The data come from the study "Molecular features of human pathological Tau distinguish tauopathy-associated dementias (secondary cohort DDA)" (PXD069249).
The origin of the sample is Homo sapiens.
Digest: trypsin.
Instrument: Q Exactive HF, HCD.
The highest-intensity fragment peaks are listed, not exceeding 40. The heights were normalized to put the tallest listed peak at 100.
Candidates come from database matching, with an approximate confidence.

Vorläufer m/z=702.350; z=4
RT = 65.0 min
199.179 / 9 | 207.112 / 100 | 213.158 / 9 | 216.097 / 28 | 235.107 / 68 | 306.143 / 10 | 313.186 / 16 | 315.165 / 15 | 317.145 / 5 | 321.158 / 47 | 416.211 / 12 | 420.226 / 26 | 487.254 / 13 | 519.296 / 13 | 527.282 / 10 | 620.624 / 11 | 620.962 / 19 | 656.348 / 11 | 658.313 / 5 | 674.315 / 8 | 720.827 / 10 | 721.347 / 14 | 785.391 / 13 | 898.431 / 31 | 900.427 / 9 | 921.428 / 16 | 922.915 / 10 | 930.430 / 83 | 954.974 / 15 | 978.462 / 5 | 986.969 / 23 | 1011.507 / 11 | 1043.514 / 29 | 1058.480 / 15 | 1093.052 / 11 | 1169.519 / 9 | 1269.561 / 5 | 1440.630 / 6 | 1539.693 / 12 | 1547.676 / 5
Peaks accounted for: y2+ = 321.16; y3+ = 420.23; y4+ = 519.30; y5+ = 656.35; y6+ = 785.39; y7+ = 900.43; y9+ = 1058.48; y13+ = 1547.68; y16++ = 930.43; y16+++ = 620.62; y17++ = 986.97; y17+++ = 658.31; y18++ = 1043.51; y19++ = 1093.05; b2+ = 235.11; b3+ = 306.14; b7+ = 721.35; b19++ = 1011.51; y10-NH3+ = 1169.52; y16-CH4SO++ = 898.43; y16-H2O++ = 921.43; y17-CH4SO++ = 954.97; y17-NH3++ = 978.46; a2+ = 207.11; int. VL = 213.16; int. SQ = 216.10; int. PSK = 313.19; int. SQV = 315.17; int. TSQ = 317.15; int. TSQV = 416.21; int. PSKDV = 527.28; int. PSKDVM[Oxidation] = 674.32; y16+++ 13C = 620.96
Interpretation: YAATSQVLLPSKDVM[Oxidation]QGTDEHVVC[Propionamide]K
ID confidence: firm
Calculated mass: 2805.3677 Da
Backbone bonds with an ion: 14 of 24
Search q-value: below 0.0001
Protein match: Immunoglobulin heavy constant mu (IGHM, P01871)
Organism: Homo sapiens
Precursor neutral mass: 2805.371 Da